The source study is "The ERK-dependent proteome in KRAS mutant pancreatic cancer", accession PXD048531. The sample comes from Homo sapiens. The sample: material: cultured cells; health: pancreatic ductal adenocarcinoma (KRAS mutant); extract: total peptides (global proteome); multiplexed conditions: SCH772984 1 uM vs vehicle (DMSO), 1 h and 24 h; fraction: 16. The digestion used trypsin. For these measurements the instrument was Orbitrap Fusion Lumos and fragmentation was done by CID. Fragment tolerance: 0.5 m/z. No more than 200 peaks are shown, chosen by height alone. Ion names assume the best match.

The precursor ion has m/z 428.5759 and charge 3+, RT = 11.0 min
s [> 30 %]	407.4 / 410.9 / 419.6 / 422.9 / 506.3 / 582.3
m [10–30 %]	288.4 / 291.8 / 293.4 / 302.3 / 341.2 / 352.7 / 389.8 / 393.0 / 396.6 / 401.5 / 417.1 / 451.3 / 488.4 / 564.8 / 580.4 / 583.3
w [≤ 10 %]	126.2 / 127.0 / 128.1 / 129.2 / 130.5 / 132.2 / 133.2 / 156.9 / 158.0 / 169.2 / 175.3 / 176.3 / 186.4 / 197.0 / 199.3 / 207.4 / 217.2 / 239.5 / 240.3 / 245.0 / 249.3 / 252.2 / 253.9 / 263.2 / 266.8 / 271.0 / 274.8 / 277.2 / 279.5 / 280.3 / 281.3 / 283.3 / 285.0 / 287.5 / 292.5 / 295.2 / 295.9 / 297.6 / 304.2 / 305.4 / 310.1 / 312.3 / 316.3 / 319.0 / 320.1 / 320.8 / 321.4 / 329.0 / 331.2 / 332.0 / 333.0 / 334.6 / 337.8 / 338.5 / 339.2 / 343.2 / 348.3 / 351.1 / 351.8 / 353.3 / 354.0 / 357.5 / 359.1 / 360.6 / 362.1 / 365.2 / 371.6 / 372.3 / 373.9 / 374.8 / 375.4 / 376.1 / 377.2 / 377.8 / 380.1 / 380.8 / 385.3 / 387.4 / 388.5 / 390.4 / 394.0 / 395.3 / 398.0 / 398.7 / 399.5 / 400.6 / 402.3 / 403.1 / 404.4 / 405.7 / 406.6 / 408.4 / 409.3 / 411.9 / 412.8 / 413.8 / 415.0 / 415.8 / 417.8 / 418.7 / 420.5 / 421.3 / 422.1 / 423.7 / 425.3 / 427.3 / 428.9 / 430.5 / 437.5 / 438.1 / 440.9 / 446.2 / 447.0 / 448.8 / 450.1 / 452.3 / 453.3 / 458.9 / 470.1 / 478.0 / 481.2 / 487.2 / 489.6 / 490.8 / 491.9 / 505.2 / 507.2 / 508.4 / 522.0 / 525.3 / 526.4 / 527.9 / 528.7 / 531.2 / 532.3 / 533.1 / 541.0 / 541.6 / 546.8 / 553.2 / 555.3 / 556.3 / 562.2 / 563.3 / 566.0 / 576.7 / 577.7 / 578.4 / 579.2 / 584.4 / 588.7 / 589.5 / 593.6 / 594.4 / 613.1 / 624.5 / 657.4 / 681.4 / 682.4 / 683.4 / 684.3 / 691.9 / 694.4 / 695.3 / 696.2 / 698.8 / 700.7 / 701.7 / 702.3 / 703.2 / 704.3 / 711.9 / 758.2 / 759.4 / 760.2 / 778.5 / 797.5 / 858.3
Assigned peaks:
y1 175.3
y4²⁺ 263.2
y5²⁺ 291.8
y2-NH3 295.2
b3²⁺ 302.3
y2 312.3
y6²⁺ 341.2
y7²⁺ 389.8
prec-H2O³⁺ 422.9
b2-H2O 488.4
b2 506.3
b2 M+1 507.2
y4 525.3
y4 M+1 526.4
y5 582.3
y5 M+1 583.3
y6 681.4
y6 M+1 682.4
b5 759.4
b5 M+1 760.2
Top hit: [TMTpro]-NSPVGVNHR
ID confidence: secure, 99%
Alternatives: -
PTMs: a TMTpro tag on the N-terminus
Chemical formula: C48[13C]7H91N17[15N]2O16
Explained intensity: 33%
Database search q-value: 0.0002
Order not shown by the fragments: N1-S2, V6-N7